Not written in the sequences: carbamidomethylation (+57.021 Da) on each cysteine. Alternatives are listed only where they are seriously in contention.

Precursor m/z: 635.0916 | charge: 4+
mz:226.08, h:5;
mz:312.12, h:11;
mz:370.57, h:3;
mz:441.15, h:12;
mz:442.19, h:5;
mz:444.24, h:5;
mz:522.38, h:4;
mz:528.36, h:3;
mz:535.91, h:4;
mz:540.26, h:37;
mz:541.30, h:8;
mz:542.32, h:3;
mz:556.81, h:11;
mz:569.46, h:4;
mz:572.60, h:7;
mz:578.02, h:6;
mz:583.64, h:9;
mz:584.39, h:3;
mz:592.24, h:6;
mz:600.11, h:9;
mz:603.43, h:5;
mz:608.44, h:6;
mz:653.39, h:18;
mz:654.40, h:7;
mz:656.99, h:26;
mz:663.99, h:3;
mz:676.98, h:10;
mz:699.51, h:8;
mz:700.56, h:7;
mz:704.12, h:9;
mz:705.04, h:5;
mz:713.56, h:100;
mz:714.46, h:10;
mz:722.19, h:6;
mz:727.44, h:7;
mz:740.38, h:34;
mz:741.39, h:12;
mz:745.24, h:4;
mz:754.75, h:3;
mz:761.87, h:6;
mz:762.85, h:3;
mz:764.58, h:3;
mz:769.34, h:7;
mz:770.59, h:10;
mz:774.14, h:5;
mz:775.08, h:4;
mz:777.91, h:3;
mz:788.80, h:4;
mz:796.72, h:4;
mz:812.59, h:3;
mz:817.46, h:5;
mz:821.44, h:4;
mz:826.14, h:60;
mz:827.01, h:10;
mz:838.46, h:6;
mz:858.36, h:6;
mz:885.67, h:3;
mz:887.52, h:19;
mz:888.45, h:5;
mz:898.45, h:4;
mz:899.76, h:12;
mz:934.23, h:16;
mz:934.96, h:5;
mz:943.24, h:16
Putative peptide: GGDKAVTGVERIELPQFSIVEHR (near certain, 99%)
Elemental formula: C111H181N33O35 | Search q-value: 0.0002 | Neutral mass: 2536.337 Da | Residues whose order the peaks leave open: G1-V6, T7-E10, R11-E13, H22-R23
Marked peaks:
mz,ion
312.12,y2
441.15,y3
540.26,y4
653.39,y5
740.38,y6
887.52,y7
556.81,y9++
812.59,y13++
528.36,b6
656.99,b13++
713.56,b14++
761.87,b15++
826.14,b16++
899.76,b17++
600.11,b17+++
943.24,b18++
934.23,b18-H2O++
541.30,y4 13C
654.40,y5 13C
741.39,y6 13C
888.45,y7 13C

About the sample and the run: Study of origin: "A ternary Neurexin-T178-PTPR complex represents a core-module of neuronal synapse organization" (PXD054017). The study's record names Mus musculus and Rattus norvegicus. Experimental condition: material: brain membrane fraction; treatment: affinity purification with anti-GBRA1; method: Orbitrap Elite, CID top10. Protease: trypsin. Fragment tolerance: 0.5 m/z.